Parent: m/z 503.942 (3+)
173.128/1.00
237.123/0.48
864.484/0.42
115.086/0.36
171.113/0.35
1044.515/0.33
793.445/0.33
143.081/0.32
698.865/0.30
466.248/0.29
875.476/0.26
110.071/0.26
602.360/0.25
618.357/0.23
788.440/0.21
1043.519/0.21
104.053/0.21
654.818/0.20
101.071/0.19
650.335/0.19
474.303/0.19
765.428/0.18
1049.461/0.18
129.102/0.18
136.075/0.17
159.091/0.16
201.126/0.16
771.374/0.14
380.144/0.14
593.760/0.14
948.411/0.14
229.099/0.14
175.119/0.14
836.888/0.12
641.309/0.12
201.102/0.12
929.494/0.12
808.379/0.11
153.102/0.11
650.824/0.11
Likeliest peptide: IPGALHLDAMTVSGK, about even, 60%
Observed mass: 1508.804 Da
Assignments: {"808.379": "y8", "650.335": "y13 2+", "698.865": "y14 2+", "466.248": "y14 3+", "129.102": "y1-H2O", "104.053": "imm(M)", "110.071": "imm(H)"}

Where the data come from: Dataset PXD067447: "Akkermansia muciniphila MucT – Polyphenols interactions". The biological material was derived from Akkermansia muciniphila ATCC BAA-835. Conditions of this sample: strain: MucT (ATCC BAA-835); material: cells; medium: basal medium; treatment: vehicle control; time: 21 h. The digestion used trypsin. Instrument: Orbitrap Exploris 480; fragmentation: HCD.